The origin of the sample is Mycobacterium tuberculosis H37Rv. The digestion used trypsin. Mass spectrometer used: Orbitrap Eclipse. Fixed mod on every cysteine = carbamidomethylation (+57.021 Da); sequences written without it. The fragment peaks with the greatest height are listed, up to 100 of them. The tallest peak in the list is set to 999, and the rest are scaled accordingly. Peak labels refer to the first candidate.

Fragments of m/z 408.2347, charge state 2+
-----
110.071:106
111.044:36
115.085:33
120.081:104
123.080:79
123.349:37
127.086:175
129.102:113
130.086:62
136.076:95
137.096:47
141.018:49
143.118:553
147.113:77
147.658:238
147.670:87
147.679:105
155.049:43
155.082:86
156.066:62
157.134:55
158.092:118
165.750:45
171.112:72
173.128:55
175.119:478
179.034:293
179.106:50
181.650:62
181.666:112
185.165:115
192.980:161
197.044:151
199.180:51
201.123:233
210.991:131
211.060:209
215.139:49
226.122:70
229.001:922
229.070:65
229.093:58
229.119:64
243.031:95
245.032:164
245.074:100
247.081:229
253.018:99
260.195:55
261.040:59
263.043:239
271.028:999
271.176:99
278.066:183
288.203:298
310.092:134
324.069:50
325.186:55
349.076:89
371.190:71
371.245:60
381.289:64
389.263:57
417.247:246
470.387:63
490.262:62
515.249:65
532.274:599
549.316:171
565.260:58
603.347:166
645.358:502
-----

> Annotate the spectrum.
a2 (143.118) | y1-NH3 (158.092) | b2 (171.112) | y1 (175.119) | y2-NH3 (271.176) | y2 (288.203) | y3 (417.247) | y4-NH3 (515.249) | y4 (532.274) | y5 (645.358)

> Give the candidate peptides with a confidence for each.
GLIDELR
Confidence: 99%